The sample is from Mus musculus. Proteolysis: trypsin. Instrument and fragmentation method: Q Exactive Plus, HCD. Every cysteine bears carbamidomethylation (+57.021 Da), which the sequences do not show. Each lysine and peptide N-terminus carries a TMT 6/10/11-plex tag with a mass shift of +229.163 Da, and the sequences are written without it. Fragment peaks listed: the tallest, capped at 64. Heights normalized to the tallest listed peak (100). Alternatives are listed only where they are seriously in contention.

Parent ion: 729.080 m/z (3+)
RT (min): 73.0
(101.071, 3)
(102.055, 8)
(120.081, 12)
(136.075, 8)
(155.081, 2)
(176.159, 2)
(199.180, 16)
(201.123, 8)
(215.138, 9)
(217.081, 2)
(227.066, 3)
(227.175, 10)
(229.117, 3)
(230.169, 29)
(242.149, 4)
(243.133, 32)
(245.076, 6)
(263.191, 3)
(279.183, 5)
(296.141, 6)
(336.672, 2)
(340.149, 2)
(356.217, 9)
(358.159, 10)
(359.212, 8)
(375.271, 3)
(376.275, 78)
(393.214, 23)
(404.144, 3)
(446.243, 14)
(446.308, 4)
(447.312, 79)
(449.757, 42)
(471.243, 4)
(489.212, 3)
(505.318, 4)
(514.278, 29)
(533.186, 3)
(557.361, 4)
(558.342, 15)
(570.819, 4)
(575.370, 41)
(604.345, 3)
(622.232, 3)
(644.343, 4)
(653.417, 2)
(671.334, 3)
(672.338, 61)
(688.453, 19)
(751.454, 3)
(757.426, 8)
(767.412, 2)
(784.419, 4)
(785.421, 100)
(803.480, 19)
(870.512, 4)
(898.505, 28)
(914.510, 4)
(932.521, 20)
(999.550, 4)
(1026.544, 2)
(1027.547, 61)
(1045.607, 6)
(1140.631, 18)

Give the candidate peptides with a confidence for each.
ESPELLELIEDLQAK, probability 0.99

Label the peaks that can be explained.
101.071 Imm-Q; 102.055 Imm-E; 199.180 LL-CO internal; 201.123 DL-CO internal; 215.138 EL-CO internal; 217.081 ED-CO internal; 227.066 ED-H2O internal; 227.175 LL internal; 229.117 DL internal; 230.169 tag ion; 242.149 LQ internal; 243.133 EL internal; 245.076 ED internal; 340.149 IED-H2O internal; 356.217 ELL internal; 358.159 IED internal; 359.212 b1; 376.275 y1; 446.243 b2; 447.312 y2; 471.243 LIED internal; 557.361 y3-H2O; 558.342 y3-NH3; 575.370 y3; 644.343 a4; 672.338 b4; 688.453 y4; 757.426 a5; 767.412 b5-H2O; 785.421 b5; 803.480 y5; 870.512 a6; 898.505 b6; 914.510 y6-H2O; 932.521 y6; 999.550 a7; 1027.547 b7; 1045.607 y7; 1140.631 b8

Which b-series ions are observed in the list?
b1, b2, b4, b5, b6, b7 and b8.

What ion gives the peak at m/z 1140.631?
Identity of m/z 1140.631: b8 - the first 8 residues (ESPELLEL), charge 1+.